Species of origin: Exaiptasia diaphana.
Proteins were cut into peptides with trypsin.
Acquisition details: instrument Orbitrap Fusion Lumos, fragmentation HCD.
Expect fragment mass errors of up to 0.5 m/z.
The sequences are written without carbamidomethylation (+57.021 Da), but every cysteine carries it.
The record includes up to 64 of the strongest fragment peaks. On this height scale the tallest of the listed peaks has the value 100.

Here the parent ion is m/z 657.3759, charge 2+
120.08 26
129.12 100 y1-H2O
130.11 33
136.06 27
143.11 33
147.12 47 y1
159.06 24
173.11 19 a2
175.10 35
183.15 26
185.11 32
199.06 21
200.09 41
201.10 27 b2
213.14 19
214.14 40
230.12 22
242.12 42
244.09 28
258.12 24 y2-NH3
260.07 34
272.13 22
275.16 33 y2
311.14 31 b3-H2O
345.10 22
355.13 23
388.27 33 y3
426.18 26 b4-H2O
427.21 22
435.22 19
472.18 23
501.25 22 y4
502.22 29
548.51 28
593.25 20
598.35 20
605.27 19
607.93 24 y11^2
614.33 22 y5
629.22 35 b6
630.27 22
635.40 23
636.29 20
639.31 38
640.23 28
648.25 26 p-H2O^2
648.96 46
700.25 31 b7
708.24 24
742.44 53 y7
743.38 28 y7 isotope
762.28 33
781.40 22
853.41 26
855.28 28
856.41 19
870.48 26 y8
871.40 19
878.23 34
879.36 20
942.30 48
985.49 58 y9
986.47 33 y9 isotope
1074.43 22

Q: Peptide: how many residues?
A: 12 amino acid residues.

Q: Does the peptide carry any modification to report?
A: Yes; acetylation on the N-terminus.

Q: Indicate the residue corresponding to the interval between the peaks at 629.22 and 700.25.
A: For a gap of 71.03, the match is alanine (A), with residue mass 71.04.

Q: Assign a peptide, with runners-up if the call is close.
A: [+42.0106]-GTQDQGALLLKK
Assignment confidence: 99%
Other candidates: none in contention

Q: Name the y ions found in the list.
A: y1, y2, y3, y4, y5, y7, y8, y9 and y11.